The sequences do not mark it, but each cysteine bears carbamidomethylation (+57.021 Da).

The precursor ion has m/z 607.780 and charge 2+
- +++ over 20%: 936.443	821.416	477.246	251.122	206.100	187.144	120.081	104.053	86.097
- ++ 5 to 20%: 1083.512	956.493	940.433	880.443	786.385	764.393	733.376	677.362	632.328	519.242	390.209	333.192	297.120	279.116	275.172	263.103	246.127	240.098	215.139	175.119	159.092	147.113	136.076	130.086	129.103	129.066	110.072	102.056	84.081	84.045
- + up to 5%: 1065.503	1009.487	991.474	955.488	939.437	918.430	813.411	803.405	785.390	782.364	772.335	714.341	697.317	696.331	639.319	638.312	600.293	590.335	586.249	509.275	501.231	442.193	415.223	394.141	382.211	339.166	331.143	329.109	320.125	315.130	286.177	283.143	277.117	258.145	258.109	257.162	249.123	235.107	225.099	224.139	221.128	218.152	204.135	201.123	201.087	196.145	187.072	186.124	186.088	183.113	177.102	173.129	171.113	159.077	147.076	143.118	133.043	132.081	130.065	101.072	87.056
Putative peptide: MFDGSSISGWK [confident]
Modifications: none
Formula: C54H79N13O17S
Theoretical neutral mass: 1213.5438 Da
Bonds covered: 9 of 10
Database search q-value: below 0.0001
Precursor neutral mass: 1213.545 Da
Residues the ladder does not order: S8-G9
Assigned peaks: immonium K-NH3 at 84.081; immonium L/I at 86.097; immonium M at 104.053; immonium F at 120.081; y1-H2O at 129.103; y1-NH3 at 130.086; y1 at 147.113; immonium W at 159.092; internal-SI-CO at 173.129; internal-SI-H2O at 183.113; internal-SI at 201.123; internal-FD-CO at 235.107; a2 at 251.122; internal-ISG at 258.145; internal-FD at 263.103; b2 at 279.116; internal-FDG at 320.125; internal-SGW at 331.143; y2 at 333.192; b3 at 394.141; y4 at 477.246; y5 at 590.335; y6 at 677.362; y7 at 764.393; y8-H2O at 803.405; y8 at 821.416; y9-H2O at 918.430; y9 at 936.443; y10-H2O at 1065.503; y10 at 1083.512
Probable second peptide in the scan: EQGLFESFQK [z=2] - b2 at 258.109; y2 at 275.172; b3 at 315.130; y4 at 509.275; y5 at 638.312; y6 at 785.390; y8 at 955.488

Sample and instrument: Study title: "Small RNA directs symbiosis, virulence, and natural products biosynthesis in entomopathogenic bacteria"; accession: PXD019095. Sample: Photorhabdus laumondii. Protease: trypsin. Acquisition was done on Q Exactive.